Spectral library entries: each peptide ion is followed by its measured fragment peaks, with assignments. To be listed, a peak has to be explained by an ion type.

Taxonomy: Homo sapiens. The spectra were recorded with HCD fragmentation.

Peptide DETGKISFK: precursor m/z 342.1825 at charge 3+
120.08;109 "immonium F"
129.10;857 "y(1)-H2O"
130.09;232 "y(1)-NH3"
131.08;36 "internal-TG-CO"
147.11;392 "y(1)"
159.08;73 "internal-TG"
186.12;224 "internal-GK"
217.08;999 "a(2)"
245.08;375 "b(2)"
269.16;47 "internal-TGK-H2O"
276.17;50 "y(2)-H2O"
287.17;79 "internal-TGK"
294.18;245 "y(2)"
303.19;40 "y(5)-NH3^2"
311.70;73 "y(5)^2"
336.18;35 "p-H2O^3"
340.21;224 "y(6)^2"
381.21;715 "y(3)"
381.73;83 "y(7)-H2O^2"
385.14;40 "b(4)-H2O"
390.73;660 "y(7)^2"
400.26;79 "internal-TGKI"
446.25;114 "y(8)-H2O^2"
476.29;57 "y(4)-H2O"
494.30;557 "y(4)"
604.39;31 "y(5)-H2O"
622.39;85 "y(5)"
679.41;137 "y(6)"
Certainty: near certain, 99%